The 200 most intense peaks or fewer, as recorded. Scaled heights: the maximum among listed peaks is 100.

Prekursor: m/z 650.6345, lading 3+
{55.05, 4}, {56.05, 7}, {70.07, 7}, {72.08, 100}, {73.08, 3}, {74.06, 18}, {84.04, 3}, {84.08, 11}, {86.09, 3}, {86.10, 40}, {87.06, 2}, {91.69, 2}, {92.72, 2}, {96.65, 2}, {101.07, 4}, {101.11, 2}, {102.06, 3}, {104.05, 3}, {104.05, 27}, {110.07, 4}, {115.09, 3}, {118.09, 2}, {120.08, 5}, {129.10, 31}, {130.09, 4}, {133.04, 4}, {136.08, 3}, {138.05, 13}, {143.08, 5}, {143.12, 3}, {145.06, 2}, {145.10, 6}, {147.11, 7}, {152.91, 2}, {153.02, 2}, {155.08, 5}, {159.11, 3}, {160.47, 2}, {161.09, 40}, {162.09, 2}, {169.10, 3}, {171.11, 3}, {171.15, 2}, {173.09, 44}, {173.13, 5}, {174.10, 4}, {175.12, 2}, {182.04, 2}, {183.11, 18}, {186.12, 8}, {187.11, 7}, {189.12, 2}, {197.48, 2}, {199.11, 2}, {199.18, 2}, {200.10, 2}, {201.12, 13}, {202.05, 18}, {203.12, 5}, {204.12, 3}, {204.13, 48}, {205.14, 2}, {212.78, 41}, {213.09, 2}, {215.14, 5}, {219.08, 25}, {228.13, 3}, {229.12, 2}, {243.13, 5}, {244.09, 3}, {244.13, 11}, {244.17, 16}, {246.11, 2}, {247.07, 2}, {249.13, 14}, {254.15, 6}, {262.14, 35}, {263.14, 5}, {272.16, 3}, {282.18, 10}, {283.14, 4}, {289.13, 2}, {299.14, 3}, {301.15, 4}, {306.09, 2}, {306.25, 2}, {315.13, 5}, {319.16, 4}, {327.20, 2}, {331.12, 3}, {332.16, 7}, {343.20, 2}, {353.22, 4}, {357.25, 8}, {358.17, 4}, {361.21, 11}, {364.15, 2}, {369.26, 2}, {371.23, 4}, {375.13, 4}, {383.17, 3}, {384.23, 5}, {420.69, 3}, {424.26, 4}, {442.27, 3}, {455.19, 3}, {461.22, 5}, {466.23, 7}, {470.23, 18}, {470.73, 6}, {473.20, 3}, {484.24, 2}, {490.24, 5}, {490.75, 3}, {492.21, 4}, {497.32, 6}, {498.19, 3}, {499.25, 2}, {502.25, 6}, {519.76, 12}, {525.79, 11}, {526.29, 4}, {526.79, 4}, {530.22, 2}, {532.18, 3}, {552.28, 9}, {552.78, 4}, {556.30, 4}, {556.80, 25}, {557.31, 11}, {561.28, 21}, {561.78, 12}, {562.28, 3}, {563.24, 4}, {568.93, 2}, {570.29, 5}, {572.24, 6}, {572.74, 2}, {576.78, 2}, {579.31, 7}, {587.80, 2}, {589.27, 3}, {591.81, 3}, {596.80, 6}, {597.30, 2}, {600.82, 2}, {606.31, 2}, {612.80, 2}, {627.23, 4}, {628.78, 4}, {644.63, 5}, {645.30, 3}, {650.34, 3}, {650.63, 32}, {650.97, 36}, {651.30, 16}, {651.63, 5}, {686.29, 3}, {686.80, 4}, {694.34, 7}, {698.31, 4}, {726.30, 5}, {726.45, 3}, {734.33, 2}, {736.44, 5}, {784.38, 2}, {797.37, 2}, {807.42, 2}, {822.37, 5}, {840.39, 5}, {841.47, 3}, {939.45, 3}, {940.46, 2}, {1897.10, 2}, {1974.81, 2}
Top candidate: SGTHDEVC(cam)KELDIFDGK
Certainty: almost certain
Mass error: -1.0 ppm
Matched intensity: 37%
Backbone bonds with an ion: 13 of 16
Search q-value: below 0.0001
Explained peaks:
  147.11 y1 +K
  74.06 y1^2
  204.13 y2 +G
  319.16 y3 +D
  466.23 y4 +F
  579.31 y5 +I
  694.34 y6 +D
  807.42 y7 +L
  612.80 y10^2 +C(cam)KE
  568.93 y14^3
  145.06 b2 +SG
  246.11 b3 +T
  383.17 b4 +H
  498.19 b5 +D
  627.23 b6 +E
  726.30 b7 +V
  572.24 b10^2 +C(cam)KE
  628.78 b11^2 +L
  686.29 b12^2 +D
  129.10 y1-H2O
  130.09 y1-NH3
  186.12 y2-H2O
  187.11 y2-NH3
  301.15 y3-H2O
  734.33 b13-NH3^2
  698.31 a7
  644.63 prec-H2O^3
  650.63 prec^3
  353.22 internal-KEL-H2O
  371.23 internal-KEL
  72.08 immonium V
  84.04 immonium E-H2O
  84.08 immonium K-NH3
  86.10 immonium L/I
  101.11 immonium K
  102.06 immonium E
  110.07 immonium H
  120.08 immonium F
  133.04 immonium C(cam)
  73.08 immonium V+i
  205.14 y2+i
  650.97 prec^3+i
  651.30 prec^3+2i
  651.63 prec^3+3i
  686.80 b12^2+i
Probable co-eluting peptide: AM(ox)LEDGVNVLPK (2+, m/z 651.34): b2 219.08, y2 244.17, b3 332.16, y3 357.25, y7 726.45, y8 841.47

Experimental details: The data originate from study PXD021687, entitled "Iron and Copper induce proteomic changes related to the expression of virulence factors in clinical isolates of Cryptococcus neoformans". Organism(s): Cryptococcus neoformans VNI. Conditions of this sample: strain: clinical isolate 2807 (VNI); material: cytoplasmic protein extract of yeast cells; medium: minimal medium. Enzyme: trypsin. The instrument was Q Exactive HF.